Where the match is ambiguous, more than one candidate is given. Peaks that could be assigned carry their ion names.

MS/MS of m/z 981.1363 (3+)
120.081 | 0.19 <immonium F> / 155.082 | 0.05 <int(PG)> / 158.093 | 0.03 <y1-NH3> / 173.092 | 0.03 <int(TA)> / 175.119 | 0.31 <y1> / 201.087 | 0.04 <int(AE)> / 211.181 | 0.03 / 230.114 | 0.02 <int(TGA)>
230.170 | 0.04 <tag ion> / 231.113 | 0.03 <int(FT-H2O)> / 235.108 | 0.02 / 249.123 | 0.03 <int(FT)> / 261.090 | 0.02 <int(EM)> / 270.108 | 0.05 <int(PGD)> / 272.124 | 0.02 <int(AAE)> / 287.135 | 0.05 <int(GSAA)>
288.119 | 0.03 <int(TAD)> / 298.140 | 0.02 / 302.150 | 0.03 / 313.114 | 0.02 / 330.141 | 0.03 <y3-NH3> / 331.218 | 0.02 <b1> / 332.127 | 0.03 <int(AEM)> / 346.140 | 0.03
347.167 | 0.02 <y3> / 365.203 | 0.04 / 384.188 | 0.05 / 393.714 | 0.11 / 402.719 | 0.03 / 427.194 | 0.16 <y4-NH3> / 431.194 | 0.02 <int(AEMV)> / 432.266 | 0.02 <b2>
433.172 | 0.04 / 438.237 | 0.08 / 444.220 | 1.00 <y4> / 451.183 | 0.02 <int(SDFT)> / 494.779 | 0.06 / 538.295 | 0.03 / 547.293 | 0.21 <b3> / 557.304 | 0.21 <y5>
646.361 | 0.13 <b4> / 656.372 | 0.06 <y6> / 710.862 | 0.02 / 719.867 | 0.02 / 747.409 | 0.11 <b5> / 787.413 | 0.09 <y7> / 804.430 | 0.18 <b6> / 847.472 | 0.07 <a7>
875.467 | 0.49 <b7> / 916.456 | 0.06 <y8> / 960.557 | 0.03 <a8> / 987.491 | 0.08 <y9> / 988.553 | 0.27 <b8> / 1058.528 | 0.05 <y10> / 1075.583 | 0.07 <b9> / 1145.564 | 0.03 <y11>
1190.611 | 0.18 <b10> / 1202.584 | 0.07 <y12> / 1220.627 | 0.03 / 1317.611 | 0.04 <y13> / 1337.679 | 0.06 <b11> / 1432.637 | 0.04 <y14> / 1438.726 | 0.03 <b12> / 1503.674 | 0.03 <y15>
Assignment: [+229.1629]-TTDVTGAISDFTADDGSAAEMVIPGDR (secure)
Calculated monoisotopic mass: 2940.3862 Da | Share of listed intensity explained: 88% | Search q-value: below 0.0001 | Protein match: Elongation factor Tu (tuf, P33171) | Location: 345-371 | Taxon: Synechococcus elongatus | Precursor neutral mass: 2940.387 Da

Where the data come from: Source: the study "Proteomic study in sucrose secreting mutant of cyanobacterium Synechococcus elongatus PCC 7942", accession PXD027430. This sample is of Synechococcus elongatus PCC 7942 = FACHB-805 origin. Recorded for this sample: strain: PCC 7942. The protease here was trypsin. The instrument used was Q Exactive HF.